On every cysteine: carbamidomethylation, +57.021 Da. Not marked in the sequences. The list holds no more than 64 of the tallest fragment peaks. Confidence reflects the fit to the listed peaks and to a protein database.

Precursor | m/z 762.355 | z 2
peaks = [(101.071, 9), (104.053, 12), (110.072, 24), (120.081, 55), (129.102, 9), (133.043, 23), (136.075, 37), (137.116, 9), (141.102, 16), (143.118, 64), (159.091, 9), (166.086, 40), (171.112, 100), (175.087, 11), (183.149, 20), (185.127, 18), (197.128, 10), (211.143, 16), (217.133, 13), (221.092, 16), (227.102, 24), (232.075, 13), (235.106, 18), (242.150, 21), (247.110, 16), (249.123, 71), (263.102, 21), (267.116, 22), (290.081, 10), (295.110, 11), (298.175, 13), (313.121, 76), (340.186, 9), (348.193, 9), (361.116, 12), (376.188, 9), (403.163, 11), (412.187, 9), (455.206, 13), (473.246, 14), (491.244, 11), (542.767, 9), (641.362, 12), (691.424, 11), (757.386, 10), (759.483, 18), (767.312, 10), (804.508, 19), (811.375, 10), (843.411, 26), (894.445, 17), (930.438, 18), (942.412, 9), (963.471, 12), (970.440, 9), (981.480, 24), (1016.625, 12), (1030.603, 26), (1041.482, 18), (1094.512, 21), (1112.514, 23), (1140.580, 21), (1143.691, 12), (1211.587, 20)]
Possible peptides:
1. VAACELLHSMVM[+15.9949]F	99%
Formula: C66H106N16O19S3; Monoisotopic mass: 1522.6982 Da; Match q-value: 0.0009; Taxon: Homo sapiens; Peptide ends: one end was not made by the enzyme
Marked peaks: b2+ = 171.112, y2+ = 313.121, y2-CH4SO+ = 249.123, a2+ = 143.118, imm F = 120.081, y1+ = 166.086, imm H = 110.072, b9+ = 981.480, b10+ = 1112.514, imm C(cam) = 133.043, b3+ = 242.150, b10-H2O+ = 1094.512, b11+ = 1211.587, b8+ = 894.445, internal VM[+15.9949] = 247.110, internal HSMV = 455.206, internal AC = 232.075, imm M = 104.053, internal ACE = 361.116, b9-H2O+ = 963.471, y2-H2O+ = 295.110, b9++ = 491.244, internal CEL = 403.163, y6+ = 767.312, b7+ = 757.386, internal CE = 290.081, y3-CH4SO+ = 348.193, y3+ = 412.187

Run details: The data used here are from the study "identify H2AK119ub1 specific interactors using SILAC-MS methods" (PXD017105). Organism of origin: Homo sapiens. Sample details: strain: HEK293T; material: nuclear extract pull-down; extract: mononucleosome pull-down, in-gel digest; bait: H2AK119ub1 mononucleosome and unmodified H2A mononucleosome mixed. The proteins underwent trypsin digestion. Precursors were fragmented using HCD; instrument: Q Exactive.